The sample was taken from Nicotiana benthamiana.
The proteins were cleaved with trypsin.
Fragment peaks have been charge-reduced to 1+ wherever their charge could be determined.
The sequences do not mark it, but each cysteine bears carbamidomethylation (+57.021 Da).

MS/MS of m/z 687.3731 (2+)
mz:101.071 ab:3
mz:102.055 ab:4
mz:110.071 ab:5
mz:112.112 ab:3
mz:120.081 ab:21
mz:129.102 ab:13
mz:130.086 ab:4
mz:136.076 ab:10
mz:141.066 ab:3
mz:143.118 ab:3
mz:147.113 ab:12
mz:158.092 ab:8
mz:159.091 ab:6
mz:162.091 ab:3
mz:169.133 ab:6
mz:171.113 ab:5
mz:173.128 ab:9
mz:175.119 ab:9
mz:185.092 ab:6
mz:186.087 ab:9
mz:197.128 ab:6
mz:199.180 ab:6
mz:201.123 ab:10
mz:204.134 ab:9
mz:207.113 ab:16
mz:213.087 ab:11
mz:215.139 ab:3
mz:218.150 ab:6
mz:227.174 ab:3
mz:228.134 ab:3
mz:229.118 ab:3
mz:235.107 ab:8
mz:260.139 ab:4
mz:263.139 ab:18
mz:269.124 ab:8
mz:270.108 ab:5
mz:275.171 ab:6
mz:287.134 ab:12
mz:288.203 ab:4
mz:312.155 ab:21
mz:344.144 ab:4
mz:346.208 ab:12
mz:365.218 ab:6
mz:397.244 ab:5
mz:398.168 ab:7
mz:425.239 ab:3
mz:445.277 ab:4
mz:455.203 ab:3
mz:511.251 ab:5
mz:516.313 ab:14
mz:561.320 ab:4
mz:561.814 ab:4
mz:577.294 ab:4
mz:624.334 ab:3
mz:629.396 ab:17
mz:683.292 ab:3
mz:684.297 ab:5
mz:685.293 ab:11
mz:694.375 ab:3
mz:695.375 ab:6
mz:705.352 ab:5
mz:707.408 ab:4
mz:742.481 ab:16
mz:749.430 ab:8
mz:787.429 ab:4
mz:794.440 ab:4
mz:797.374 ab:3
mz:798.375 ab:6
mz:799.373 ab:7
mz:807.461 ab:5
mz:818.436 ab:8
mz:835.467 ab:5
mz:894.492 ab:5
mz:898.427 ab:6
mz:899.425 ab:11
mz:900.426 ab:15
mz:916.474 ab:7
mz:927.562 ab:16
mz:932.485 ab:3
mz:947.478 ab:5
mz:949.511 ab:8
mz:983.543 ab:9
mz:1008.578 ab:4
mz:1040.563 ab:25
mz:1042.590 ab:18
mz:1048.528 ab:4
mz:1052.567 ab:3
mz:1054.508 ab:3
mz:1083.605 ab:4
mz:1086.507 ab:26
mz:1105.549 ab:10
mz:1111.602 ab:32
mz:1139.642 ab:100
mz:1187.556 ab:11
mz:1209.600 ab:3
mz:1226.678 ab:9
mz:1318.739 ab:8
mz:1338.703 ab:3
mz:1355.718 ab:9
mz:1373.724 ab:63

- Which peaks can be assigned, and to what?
  y1	147.113
y2	204.134
y3	275.171
y4	346.208
y5	445.277
y6	516.313
y7	629.396
y8	742.481
y10	927.562
y11	1042.590
y12	1139.642
y13	1226.678
b2	235.107
y1-H2O	129.102
y1-NH3	130.086
y12-H2O++	561.320
y12-NH3++	561.814
a2	207.113
int. PDG	270.108
int. PDGQ	398.168
int. PDGQL	511.251
int. PDGQLI	624.334
Imm-Q	101.071
Imm-F	120.081

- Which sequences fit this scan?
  {"FSPDGQLIAVAAGK": "firm, 99%"}

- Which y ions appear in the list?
  y1, y2, y3, y4, y5, y6, y7, y8, y10, y11, y12 and y13.

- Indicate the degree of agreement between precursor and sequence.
  Calc. m/z 687.3748, error -2.5 ppm.

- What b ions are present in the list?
  b2.

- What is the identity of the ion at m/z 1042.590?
  The signal at m/z 1042.590 is annotated y11: the last 11 residues (DGQLIAVAAGK), charge 1+.